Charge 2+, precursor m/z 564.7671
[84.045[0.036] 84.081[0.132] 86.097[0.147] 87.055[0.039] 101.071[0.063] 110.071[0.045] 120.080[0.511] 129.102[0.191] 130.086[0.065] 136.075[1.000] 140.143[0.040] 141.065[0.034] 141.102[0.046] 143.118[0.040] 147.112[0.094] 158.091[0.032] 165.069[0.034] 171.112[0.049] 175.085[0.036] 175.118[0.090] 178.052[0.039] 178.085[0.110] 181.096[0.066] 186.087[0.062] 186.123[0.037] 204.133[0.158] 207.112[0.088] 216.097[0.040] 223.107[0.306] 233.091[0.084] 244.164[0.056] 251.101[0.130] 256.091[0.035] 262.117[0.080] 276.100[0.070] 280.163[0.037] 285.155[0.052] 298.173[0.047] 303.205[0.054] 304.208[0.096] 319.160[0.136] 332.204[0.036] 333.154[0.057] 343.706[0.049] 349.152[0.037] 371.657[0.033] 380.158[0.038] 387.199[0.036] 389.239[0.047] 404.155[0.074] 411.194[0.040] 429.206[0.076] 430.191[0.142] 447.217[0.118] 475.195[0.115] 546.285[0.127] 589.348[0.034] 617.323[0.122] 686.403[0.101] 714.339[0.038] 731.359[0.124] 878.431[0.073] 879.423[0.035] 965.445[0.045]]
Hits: {"YSFNAVQDGK": "99%"}
Modifications: none
Formula: C50H73N13O17
Calculated mass: 1127.5247 Da
Precursor error: -4.5 ppm
Intensity explained: 69%
Backbone bonds with an ion: 8 of 9
Protein match: 6-carboxy-5,6,7,8-tetrahydropterin synthase (NITMOv2_4338, A0A0K2GIL9)
Location: 148-157
Organism: Nitrospira moscoviensis
Peak assignments: 84.05 is Q-NH3 immonium, 84.08 is K-NH3 immonium, 87.06 is N immonium, 101.07 is Q immonium, 120.08 is F immonium, 129.10 is y1-H2O, 130.09 is y1-NH3, 136.08 is Y immonium, 143.12 is internal-AV-CO, 147.11 is y1, 158.09 is internal-NA-CO, 171.11 is internal-AV, 186.09 is internal-NA, 186.12 is y2-H2O, 204.13 is y2, 223.11 is a2, 233.09 is b2-H2O, 251.10 is b2, 262.12 is internal-FN, 285.16 is internal-NAV, 319.16 is y3, 333.15 is internal-FNA, 380.16 is b3-H2O, 429.21 is y4-H2O, 430.19 is y4-NH3, 447.22 is y4, 546.29 is y5, 617.32 is y6, 714.34 is y7-NH3, 731.36 is y7, 878.43 is y8

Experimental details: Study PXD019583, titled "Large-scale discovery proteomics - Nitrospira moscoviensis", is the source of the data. Sampled organism(s): Nitrospira moscoviensis. Peptides were produced with trypsin as the protease. Spectrometer: Q Exactive.